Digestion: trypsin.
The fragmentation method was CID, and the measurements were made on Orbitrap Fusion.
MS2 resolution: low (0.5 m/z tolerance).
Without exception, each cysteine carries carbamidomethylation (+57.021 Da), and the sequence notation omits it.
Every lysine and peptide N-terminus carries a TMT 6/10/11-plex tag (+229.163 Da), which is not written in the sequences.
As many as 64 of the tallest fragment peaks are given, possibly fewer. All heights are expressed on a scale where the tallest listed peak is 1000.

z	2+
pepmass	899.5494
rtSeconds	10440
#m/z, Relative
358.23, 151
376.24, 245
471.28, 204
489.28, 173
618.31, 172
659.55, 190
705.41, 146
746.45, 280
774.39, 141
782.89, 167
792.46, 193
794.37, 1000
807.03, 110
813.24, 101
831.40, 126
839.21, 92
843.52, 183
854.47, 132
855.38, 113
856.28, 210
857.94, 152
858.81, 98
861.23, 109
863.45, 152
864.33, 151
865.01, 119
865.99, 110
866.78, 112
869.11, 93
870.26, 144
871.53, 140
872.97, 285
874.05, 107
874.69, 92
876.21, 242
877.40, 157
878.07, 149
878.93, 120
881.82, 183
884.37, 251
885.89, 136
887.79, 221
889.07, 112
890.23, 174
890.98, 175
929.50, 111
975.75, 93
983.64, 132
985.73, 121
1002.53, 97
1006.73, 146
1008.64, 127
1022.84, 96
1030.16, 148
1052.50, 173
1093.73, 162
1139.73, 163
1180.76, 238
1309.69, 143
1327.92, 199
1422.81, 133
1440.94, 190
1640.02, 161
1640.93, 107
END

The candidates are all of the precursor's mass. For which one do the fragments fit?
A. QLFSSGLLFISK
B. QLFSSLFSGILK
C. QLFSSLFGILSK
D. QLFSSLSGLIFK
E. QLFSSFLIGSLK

Select B (QLFSSLFSGILK). For the b and y ions, the match counts are 12 for A, 18 for B, 14 for C, 13 for D and 16 for E.

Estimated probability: 99%
Explained peaks: 746.45 -> y5, 376.24 -> y1, 1180.76 -> y9, 471.28 -> b2, 1327.92 -> y10, 792.46 -> b5, 659.55 -> y4, 1440.94 -> y11, 1052.50 -> b7, 489.28 -> y2, 618.31 -> b3, 1139.73 -> b8, 1093.73 -> y8, 358.23 -> b1, 705.41 -> b4, 1006.73 -> y7, 1309.69 -> b10, 774.39 -> b5-H2O, 1422.81 -> b11